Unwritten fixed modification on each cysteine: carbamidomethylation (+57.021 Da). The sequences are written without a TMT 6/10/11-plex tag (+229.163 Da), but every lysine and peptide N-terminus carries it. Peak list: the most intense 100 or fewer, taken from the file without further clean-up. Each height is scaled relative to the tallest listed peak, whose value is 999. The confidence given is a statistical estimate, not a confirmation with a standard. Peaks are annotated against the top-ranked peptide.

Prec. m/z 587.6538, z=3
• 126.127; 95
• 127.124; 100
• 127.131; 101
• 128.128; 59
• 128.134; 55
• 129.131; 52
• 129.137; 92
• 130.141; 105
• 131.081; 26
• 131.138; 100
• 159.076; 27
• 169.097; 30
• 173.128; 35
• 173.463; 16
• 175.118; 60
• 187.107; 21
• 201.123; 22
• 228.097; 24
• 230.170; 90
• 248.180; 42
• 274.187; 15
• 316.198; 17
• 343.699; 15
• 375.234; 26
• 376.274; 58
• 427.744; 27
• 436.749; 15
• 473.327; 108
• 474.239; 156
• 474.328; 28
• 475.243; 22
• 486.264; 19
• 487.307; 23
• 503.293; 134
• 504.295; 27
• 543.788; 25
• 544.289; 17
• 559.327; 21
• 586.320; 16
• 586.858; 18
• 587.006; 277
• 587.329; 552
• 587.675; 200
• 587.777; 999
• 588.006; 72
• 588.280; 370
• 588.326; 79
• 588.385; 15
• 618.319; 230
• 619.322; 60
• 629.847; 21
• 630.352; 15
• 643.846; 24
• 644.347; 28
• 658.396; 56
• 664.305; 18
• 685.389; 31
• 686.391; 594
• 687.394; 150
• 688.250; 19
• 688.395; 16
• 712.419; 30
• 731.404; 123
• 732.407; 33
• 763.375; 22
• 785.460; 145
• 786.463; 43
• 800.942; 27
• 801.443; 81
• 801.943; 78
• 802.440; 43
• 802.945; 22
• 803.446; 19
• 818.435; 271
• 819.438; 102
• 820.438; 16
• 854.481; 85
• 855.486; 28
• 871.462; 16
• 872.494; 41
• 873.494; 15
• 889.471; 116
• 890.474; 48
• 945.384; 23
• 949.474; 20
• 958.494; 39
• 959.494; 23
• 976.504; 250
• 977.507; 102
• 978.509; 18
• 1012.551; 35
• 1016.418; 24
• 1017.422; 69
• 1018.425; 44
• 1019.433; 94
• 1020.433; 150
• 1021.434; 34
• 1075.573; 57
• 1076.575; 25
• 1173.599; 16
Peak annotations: 175.12: y1 +R, 274.19: y2 +V, 375.23: y3 +T, 503.29: y4 +Q, 618.32: y5 +D, 731.40: y6 +L, 818.44: y7 +S, 889.47: y8 +A, 976.50: y9 +S, 1075.57: y10 +V, 474.24: b2 +ED, 686.39: b4 +LV, 785.46: b5 +V, 872.49: b6 +S, 486.26: y4-NH3, 871.46: y8-H2O, 958.49: y9-H2O, 854.48: b6-H2O, 1012.55: b8-H2O, 559.33: a3, 658.40: a4, 131.08: int. SA-CO, 159.08: int. SA, 169.10: int. VS-H2O, 173.13: int. SL-CO, 187.11: int. VS, 201.12: int. SL, 230.17: whole tag, 126.13: reporter, 127.12: reporter, 127.13: reporter, 128.13: reporter, 128.13: reporter, 129.13: reporter, 129.14: reporter, 130.14: reporter, 131.14: reporter, 475.24: b2 iso1, 504.30: y4 iso1, 619.32: y5 iso1, 687.39: b4 iso1, 688.40: b4 iso2, 732.41: y6 iso1, 786.46: b5 iso1, 819.44: y7 iso1, 820.44: y7 iso2, 855.49: b6-H2O iso1, 873.49: b6 iso1, 890.47: y8 iso1, 959.49: y9-H2O iso1, 977.51: y9 iso1, 978.51: y9 iso2, 1076.58: y10 iso1
Top hit: EDLVVSASLDQTVR
Reliability: very high, 99%
Other candidates: none
Modifications: only the fixed ones; Formula: C72[13C]4H130N19[15N]O27; Calculated mass: 1759.9519 Da; Explained intensity: 52%; Backbone bonds with an ion: 11 of 13; Observed mass: 1759.940 Da

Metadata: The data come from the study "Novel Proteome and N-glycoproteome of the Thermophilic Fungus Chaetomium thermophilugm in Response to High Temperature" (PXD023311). Organism of origin: Thermochaetoides thermophila. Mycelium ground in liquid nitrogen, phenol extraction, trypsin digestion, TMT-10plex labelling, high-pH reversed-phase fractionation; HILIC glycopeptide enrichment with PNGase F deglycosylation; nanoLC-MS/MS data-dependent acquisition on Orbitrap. Sample conditions: strain: CGMCC 3.17990; material: mycelium; medium: CCM medium; time: 3 days growth; temperature: 30, 50 and 55 °C mixed in one TMT set; fraction: 9. Proteolysis was carried out with trypsin. These are HCD spectra acquired on Q Exactive Plus.